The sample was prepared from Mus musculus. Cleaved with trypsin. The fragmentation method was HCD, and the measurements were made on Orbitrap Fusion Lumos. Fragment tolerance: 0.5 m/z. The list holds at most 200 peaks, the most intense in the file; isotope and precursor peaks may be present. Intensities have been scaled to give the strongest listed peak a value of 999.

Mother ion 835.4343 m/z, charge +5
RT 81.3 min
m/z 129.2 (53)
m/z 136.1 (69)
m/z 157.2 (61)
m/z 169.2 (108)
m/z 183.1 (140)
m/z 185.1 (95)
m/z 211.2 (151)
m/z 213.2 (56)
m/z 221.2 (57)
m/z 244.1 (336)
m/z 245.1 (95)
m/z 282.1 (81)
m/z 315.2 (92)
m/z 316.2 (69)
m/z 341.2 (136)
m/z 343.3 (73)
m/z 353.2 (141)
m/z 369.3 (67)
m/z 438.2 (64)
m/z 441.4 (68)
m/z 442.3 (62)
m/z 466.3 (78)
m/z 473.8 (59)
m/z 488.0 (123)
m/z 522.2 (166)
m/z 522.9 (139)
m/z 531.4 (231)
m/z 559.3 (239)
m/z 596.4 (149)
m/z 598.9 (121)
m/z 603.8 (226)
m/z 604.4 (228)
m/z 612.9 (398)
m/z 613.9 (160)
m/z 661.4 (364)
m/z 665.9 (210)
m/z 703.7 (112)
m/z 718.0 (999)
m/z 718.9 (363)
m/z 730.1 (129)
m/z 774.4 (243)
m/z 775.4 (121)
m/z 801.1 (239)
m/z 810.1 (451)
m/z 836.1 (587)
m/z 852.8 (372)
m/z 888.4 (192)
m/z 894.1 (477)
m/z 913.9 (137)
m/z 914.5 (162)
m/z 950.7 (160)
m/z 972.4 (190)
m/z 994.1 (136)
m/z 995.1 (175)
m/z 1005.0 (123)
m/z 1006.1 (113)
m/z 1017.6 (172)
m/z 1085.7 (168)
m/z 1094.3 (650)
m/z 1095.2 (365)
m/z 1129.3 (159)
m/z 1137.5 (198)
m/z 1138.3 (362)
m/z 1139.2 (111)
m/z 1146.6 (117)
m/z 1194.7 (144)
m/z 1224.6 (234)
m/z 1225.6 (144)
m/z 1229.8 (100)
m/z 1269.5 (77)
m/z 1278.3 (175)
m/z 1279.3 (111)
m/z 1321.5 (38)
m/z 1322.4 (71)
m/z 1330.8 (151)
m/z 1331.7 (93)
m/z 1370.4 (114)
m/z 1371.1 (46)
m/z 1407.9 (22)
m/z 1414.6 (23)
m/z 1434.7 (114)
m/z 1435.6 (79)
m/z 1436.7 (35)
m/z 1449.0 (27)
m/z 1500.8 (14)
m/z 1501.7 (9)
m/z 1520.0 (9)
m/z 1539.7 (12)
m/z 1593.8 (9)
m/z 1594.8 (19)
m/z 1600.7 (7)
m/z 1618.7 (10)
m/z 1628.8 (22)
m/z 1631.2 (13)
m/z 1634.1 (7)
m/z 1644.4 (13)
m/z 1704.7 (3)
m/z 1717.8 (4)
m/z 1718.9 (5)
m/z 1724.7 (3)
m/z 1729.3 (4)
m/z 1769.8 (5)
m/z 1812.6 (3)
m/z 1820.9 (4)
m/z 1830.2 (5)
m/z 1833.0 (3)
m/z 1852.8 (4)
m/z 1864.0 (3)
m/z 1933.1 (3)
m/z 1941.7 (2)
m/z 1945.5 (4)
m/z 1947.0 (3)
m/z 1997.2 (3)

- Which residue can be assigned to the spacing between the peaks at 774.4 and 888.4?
  The residue mass of asparagine (N) is 114.0, which matches the gap of 114.0.

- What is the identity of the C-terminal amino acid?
  Lysine, i.e. K.

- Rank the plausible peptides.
  WRPHSPNVSYPLPSPALSPTERLPFSLEENGGTPFAPK, probable

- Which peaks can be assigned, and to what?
  129.2 y1-18
136.1 imm Y
244.1 y2
315.2 y3
343.3 b2
438.2 b7^2+
488.0 b8^2+
531.4 b9^2+
559.3 y5
612.9 b10^2+
661.4 b11^2+
718.0 b12^2+
730.1 y20^3+
774.4 y8
775.4 y8 M+1
810.1 b14^2+
852.8 y24^3+
888.4 y9
894.1 b16^2+ or b24^3+
913.9 y26^3+
950.7 b17^2+
972.4 b26^3+
994.1 b18^2+
995.1 y18^2+
1017.6 y10
1094.3 y20^2+
1137.5 y21^2+
1146.6 y11
1224.6 b10
1225.6 b10 M+1
1229.8 y23^2+
1278.3 y24^2+
1321.5 b11
1370.4 y26^2+
1414.6 b25^2+
1434.7 b12
1435.6 b12 M+1

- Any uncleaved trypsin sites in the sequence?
  1, namely after R22.

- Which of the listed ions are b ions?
  b2, b7, b8, b9, b10, b11, b12, b14, b17, b18, b25 and b26.